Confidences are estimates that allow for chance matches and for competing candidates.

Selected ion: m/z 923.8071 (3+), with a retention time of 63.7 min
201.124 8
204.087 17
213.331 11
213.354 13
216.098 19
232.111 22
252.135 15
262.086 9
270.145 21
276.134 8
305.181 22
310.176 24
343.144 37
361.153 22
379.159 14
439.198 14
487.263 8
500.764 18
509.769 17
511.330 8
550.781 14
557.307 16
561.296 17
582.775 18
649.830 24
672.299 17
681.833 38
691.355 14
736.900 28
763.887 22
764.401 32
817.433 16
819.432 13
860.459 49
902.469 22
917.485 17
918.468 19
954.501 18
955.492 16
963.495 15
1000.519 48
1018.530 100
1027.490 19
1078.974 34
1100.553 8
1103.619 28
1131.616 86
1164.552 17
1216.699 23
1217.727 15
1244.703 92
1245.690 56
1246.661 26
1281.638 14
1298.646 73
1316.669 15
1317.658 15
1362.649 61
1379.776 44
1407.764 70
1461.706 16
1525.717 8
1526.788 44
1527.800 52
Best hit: RLQLFSDGTILYPTHNQIM(+15.99)NTYK (confidence 99%)
PTMs: oxidation on M19
Formula: C124H193N33O37S
Calculated monoisotopic mass: 2768.3956 Da
Mass error: +1.4 ppm
Intensity explained: 63%
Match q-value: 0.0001
Organism: Dreissena polymorpha
Precursor neutral mass: 2768.399 Da
Order taken from the database: R1-L4, F5-D7, P13-T14, N16-I18, M19-T21, Y22-K23
Assignments:
201.124 8 ?
204.087 17 ?
213.331 11 ?
213.354 13 ?
216.098 19 int(NT)
232.111 22 ?
252.135 15 ?
262.086 9 int(M(+15.99)N)
270.145 21 ?
276.134 8 ?
305.181 22 ?
310.176 24 y2
343.144 37 ?
361.153 22 ?
379.159 14 int(NTY)
439.198 14 ?
487.263 8 ?
500.764 18 b9-18^2
509.769 17 b9^2
511.330 8 b4
550.781 14 y9-64^2
557.307 16 b10-18^2
561.296 17 ?
582.775 18 y9^2
649.830 24 y11-64^2
672.299 17 y5
681.833 38 y11^2
691.355 14 int(PTHNQI)
736.900 28 ?
763.887 22 ?
764.401 32 ?
817.433 16 ?
819.432 13 ?
860.459 49 b7
902.469 22 prec-64^3
917.485 17 b8
918.468 19 y15-17^2
954.501 18 ?
955.492 16 y16^2
963.495 15 y8-64
1000.519 48 b9-18
1018.530 100 b9
1027.490 19 y8
1078.974 34 ?
1100.553 8 y9-64
1103.619 28 a10
1131.616 86 b10
1164.552 17 y9
1216.699 23 a11
1217.727 15 ?
1244.703 92 b11
1245.690 56 ?
1246.661 26 ?
1281.638 14 ?
1298.646 73 y22-17^2
1316.669 15 ?
1317.658 15 ?
1362.649 61 y11
1379.776 44 a12
1407.764 70 b12
1461.706 16 y12-64
1525.717 8 y12
1526.788 44 ?
1527.800 52 ?
Further peaks fit a co-eluting peptide: VTC(+57.02)VQSQYFQPLAYQHGDQVLSAK/3 at m/z 923.12, with b2 201.124, y3 305.181, b3 361.153, y9 954.501, y12 1316.669, y14 1526.788

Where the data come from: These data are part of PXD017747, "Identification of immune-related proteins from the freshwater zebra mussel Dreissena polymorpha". Source species: Dreissena polymorpha. The digest was prepared with trypsin. Spectra from Q Exactive HF.